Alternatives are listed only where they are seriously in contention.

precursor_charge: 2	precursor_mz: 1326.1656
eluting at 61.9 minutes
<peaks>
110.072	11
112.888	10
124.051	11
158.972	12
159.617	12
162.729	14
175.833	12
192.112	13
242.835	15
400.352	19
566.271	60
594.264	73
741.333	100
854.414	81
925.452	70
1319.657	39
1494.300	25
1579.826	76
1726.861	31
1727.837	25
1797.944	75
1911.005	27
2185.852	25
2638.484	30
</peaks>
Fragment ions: y11 1319.657 | y13 1579.826 | y14 1726.861 | y15 1797.944 | y16 1911.005 | b5 594.264 | b6 741.333 | b7 854.414 | b8 925.452 | a5 566.271 | immonium H 110.072
Sequence: [Gln->pyro-Glu]-QPFTHFLAFFLNEVEVQEGFLR
Match confidence: strong, 90%
Elemental formula: C128H179N29O33
Precursor error: -2.0 ppm
Backbone bonds with an ion: 6 of 21
Protein match: Activating signal cointegrator 1 complex subunit 1 (ASCC1, Q8N9N2)
Position in protein: 159-180
Species: Homo sapiens

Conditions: Sample organism: Homo sapiens. Proteins were cut into peptides with trypsin. Fragmentation = HCD.